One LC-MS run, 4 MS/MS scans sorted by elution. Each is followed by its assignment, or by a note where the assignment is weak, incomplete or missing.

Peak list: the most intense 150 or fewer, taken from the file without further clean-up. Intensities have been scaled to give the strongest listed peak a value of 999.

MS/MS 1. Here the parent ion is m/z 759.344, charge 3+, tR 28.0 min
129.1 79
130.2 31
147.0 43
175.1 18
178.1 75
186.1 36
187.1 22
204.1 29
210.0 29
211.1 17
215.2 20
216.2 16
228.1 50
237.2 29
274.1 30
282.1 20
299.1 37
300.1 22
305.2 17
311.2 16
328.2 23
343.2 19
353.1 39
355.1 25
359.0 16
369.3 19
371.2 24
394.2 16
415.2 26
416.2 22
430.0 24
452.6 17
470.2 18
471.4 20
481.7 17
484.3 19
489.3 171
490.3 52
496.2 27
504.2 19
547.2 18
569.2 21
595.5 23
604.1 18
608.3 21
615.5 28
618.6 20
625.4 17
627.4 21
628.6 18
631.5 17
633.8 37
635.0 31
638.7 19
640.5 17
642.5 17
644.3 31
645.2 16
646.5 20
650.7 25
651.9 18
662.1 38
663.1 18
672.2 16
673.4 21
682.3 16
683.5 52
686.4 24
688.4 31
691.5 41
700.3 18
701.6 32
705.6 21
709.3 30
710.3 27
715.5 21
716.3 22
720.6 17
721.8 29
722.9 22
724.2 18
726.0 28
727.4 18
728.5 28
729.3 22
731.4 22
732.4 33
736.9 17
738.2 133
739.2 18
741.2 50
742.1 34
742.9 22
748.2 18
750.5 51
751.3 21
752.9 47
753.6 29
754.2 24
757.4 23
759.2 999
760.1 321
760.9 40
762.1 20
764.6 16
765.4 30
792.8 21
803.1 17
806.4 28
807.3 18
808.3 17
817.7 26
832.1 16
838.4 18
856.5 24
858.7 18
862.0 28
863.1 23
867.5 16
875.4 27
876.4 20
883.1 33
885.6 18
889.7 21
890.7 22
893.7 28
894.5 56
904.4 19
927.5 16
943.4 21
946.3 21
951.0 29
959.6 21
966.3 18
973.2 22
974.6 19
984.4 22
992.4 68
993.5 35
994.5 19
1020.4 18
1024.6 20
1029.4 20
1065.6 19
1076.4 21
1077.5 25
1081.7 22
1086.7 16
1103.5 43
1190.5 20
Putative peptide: LNMHM[+15.9949]NVQNGKWDSDPSGTK picked at isotope +1 (confidence 0.55); alternatively LNMHM[+15.9949]NVQN[+0.9840]GKWDSDPSGTK (confidence 0.25)
Either deamidation, or the instrument picked a heavier isotope.
Measured neutral mass: 2275.010 Da (M+1 peak)
Peak assignments for the leading candidate: 147.0 [y1], 305.2 [y3], 489.3 [y5], 806.4 [y8], 992.4 [y9], 646.5 [y12++], 1024.6 [y18++], 683.5 [y18+++], 1081.7 [y19++], 228.1 [b2], 496.2 [b4], 856.5 [b7], 984.4 [b8], 642.5 [b11++], 129.1 [y1-H2O], 490.3 [y5 M+1], 807.3 [y8 M+1], 993.5 [y9 M+1]

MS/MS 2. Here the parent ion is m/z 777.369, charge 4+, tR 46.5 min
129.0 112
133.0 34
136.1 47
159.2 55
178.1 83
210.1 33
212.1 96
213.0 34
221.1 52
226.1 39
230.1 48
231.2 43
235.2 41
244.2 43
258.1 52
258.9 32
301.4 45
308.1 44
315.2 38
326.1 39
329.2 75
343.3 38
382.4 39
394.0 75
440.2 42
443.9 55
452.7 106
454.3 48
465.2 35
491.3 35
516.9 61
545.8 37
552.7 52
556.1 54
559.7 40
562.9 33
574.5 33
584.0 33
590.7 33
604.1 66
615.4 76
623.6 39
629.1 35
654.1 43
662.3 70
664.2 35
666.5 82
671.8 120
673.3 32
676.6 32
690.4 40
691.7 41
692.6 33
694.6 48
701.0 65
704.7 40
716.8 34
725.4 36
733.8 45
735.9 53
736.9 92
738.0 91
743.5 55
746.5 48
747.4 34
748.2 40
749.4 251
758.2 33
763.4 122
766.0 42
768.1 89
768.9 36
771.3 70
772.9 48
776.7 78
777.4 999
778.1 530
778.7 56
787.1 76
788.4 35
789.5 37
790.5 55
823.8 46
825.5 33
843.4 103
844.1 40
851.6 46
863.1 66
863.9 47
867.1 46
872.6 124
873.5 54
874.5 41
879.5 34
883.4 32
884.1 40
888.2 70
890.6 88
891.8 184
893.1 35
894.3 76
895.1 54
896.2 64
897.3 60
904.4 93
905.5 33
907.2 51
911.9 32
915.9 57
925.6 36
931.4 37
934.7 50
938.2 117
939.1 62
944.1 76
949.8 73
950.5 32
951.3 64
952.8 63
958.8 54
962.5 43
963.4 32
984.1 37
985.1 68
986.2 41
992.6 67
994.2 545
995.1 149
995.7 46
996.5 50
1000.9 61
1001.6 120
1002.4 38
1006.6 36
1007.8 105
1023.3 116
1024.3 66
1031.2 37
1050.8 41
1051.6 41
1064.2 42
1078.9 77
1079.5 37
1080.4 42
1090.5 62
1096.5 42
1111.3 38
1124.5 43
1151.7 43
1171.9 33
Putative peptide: VDKGDSGQYTCYAVNEVGKDSCTAQLNIK (confidence 0.20); alternatively KEANPTPLTPGASSLSQLGAYLDSDDSNGSN (confidence 0.05)
The evidence is split between these peptides.
Measured neutral mass: 3105.447 Da
Peak assignments for the leading candidate: 615.4 [y5], 890.6 [y8], 343.3 [b3], 258.1 [b5++], 950.5 [b9], 944.1 [b18++], 315.2 [a3], 136.1 [imm(Y)]

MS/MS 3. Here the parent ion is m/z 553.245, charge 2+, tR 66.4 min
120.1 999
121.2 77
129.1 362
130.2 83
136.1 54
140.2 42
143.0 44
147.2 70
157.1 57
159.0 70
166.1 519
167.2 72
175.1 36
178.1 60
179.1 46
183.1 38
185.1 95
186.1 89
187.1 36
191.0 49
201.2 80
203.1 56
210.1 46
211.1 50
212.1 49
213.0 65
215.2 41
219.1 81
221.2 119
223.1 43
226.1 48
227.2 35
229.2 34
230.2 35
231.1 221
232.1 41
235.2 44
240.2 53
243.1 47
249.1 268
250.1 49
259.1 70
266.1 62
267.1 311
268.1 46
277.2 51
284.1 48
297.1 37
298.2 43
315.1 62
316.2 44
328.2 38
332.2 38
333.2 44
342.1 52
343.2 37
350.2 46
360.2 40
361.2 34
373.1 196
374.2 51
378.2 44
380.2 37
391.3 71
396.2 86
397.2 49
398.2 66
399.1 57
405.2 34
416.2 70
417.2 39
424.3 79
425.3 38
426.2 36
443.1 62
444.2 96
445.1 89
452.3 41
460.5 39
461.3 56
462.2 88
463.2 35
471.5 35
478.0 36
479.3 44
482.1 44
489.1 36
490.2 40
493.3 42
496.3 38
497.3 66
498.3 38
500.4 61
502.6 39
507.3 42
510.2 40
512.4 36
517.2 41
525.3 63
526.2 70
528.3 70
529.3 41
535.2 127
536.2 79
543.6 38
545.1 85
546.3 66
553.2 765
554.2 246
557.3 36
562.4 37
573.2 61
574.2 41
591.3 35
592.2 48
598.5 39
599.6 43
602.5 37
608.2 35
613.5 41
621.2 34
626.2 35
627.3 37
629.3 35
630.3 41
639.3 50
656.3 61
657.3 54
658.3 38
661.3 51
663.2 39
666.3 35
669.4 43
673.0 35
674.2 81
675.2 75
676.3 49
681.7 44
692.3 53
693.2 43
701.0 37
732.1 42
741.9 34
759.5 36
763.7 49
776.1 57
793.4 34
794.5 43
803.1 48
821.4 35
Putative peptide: GQGDSSEEAPK picked at isotope +1 (confidence 0.85)
Modifications: none
Formula: C43H69N13O21
Measured neutral mass: 1104.475 Da (M+1 peak)
Peak assignments: 315.1 [y3], 444.2 [y4], 243.1 [b3], 129.1 [y1-H2O]

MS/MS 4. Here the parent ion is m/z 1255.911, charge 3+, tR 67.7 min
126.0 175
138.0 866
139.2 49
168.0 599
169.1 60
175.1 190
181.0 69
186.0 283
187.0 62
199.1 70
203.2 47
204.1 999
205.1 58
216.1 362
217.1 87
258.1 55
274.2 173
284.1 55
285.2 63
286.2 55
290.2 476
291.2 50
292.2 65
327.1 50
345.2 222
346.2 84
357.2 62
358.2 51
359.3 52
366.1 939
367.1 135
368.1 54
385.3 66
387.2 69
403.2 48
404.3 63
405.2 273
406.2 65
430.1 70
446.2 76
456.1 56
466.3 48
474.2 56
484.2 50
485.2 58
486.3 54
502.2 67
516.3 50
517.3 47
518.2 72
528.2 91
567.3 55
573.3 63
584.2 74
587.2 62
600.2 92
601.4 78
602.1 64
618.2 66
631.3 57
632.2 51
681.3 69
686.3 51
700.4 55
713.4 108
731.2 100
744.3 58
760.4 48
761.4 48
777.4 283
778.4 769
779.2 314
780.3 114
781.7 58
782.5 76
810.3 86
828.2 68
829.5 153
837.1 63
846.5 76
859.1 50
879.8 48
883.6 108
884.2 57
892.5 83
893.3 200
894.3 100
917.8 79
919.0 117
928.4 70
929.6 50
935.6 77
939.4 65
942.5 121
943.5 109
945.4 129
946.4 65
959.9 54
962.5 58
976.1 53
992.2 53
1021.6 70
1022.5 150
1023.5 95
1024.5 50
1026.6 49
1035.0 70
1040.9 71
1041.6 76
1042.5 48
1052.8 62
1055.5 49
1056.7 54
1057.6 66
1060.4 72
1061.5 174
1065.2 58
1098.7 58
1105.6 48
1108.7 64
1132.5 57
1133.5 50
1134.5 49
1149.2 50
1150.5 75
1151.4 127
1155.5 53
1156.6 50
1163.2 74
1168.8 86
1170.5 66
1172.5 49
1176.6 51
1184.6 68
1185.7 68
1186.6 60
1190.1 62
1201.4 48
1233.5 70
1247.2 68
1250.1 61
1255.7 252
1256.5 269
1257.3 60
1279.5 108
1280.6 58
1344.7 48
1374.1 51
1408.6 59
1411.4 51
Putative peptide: SQETGDLDVGGLQETDKIIEVEEEQEDPYLN[+0.9840]DR picked at isotope +1 (confidence 0.90)
Modifications: deamidation on N31
Formula: C157H246N40O67
Measured neutral mass: 3764.711 Da (M+1 peak)
Peak assignments: 175.1 [y1], 290.2 [y2], 405.2 [y3], 518.2 [y4], 681.3 [y5], 778.4 [y6], 893.3 [y7], 1022.5 [y8], 1150.5 [y9], 1279.5 [y10], 1408.6 [y11], 883.6 [y14++], 1168.8 [y19++], 216.1 [b2], 345.2 [b3], 446.2 [b4], 618.2 [b6], 731.2 [b7], 366.1 [b7++], 945.4 [b9], 1172.5 [b12], 761.4 [y6-NH3], 1132.5 [y9-H2O], 327.1 [b3-H2O], 485.2 [b5-H2O], 600.2 [b6-H2O], 713.4 [b7-H2O], 928.4 [b9-NH3], 1155.5 [b12-NH3], 406.2 [y3 M+1], 779.2 [y6 M+1], 894.3 [y7 M+1], 929.6 [b9-NH3 M+1], 946.4 [b9 M+1], 1023.5 [y8 M+1], 1280.6 [y10 M+1]

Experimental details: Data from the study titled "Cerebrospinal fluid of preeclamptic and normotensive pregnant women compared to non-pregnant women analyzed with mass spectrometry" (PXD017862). The sample material stems from Homo sapiens. The sample: material: cerebrospinal fluid; clinical group: non-pregnant. Proteolysis: trypsin. The mass spectrometer used was Orbitrap Fusion Lumos, with HCD as the fragmentation method. MS2 resolution: low (0.5 m/z tolerance).